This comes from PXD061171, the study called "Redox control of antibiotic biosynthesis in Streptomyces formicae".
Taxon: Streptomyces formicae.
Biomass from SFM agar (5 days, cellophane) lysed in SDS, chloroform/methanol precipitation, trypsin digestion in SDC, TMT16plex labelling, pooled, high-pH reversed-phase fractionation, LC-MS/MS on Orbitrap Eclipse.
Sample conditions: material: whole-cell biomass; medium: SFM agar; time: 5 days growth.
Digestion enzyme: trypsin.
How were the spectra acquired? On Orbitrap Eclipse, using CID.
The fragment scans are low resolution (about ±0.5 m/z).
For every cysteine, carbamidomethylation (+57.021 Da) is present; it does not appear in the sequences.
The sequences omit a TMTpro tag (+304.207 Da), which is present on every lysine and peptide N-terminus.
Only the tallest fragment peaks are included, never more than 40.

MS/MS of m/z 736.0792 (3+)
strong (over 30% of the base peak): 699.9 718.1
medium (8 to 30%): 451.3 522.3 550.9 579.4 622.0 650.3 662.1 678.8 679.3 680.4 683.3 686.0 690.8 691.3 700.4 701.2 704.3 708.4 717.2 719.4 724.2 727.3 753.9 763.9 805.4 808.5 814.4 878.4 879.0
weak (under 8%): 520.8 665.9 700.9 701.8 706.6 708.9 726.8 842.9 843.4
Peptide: FGHGTHVASTVAGTGAK
How sure: very high
Not ruled out: -
Modified residues: only the fixed ones
Chemical formula: C85[13C]14H158N24[15N]4O28
Mass error: +0.3 ppm
Backbone bonds with an ion: 7 of 16
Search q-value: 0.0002
Measured neutral mass: 2205.216 Da
Ions assigned: y_1 at 451.3 | b_7^2+ at 520.8 | y_2 at 522.3 | y_3 at 579.4 | b_10^2+ at 650.3 | y_4 at 680.4 | b_11^2+ at 699.9 | y_5-18 at 719.4 | b_13^2+ at 763.9 | y_6 at 808.5 | b_14^2+ at 814.4 | b_15^2+ at 842.9 | b_16^2+ or y_16^2+ at 878.4